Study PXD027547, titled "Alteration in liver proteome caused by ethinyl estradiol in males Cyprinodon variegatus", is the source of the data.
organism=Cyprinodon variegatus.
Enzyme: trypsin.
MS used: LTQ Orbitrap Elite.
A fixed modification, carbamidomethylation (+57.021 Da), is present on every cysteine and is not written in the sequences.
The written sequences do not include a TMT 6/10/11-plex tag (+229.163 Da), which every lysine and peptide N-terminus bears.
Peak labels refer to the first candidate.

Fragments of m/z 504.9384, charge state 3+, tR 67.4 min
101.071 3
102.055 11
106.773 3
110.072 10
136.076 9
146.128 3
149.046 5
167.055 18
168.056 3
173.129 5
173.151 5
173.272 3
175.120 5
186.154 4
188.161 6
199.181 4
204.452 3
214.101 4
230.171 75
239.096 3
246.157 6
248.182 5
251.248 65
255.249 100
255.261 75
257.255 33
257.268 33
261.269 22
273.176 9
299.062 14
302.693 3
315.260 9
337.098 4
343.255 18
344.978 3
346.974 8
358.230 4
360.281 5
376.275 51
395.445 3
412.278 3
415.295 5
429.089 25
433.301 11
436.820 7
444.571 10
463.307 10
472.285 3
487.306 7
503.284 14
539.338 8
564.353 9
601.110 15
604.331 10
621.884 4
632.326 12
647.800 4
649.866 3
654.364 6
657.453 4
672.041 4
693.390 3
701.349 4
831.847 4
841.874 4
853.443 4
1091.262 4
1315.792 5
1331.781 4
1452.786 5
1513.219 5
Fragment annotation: 376.275 -> y1 +K | 463.307 -> y2 +S | 564.353 -> y3 +T | 693.390 -> y4 +E | 343.255 -> b1 +I | 503.284 -> b2 +C | 632.326 -> b3 +E | 701.349 -> b4-H2O | 315.260 -> a1 | 604.331 -> a3 | 102.055 -> imm(E) | 230.171 -> tag ion
Leading candidate: ICESTETSK, 99%
Modified residues: only the fixed ones | Formula: C57[13C]8H111N13[15N]2O23S | Theoretical neutral mass: 1511.7907 Da | Intensity explained: 26% | Bond coverage: 7 of 8 | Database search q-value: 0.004 | Species: Cyprinodon variegatus | Precursor neutral mass: 1511.793 Da